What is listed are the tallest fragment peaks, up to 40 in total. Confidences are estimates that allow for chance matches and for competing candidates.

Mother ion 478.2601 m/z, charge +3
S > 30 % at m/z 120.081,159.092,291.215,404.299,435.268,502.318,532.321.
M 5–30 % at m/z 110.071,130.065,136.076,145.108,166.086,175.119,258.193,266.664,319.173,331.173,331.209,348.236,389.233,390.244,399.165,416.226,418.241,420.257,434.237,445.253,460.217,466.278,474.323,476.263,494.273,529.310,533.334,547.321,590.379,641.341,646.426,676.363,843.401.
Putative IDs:
1. (+144.10)-VSYFSDWIK(+144.10) [confident]
Elemental formula: C64[13C]6H101N13[15N]2O17; Calculated monoisotopic mass: 1431.7642 Da; Share of listed intensity explained: 48%; Backbone bonds with an ion: 6 of 8; Protein: Inactive serine protease 39 (Prss39, O70169); Protein's organism: Mus musculus; Measured neutral mass: 1431.758 Da
Identified fragments: 120.081 is immonium F | 136.076 is immonium Y | 145.108 is cleaved tag | 159.092 is immonium W | 291.215 is y1 | 331.209 is b2 | 404.299 is y2 | 466.278 is a3 | 476.263 is b3-H2O | 494.273 is b3 | 590.379 is y3 | 641.341 is b4 | 843.401 is b6

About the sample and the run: This one is from Mus musculus. Proteolytic enzyme: trypsin. The instrument used was Q Exactive.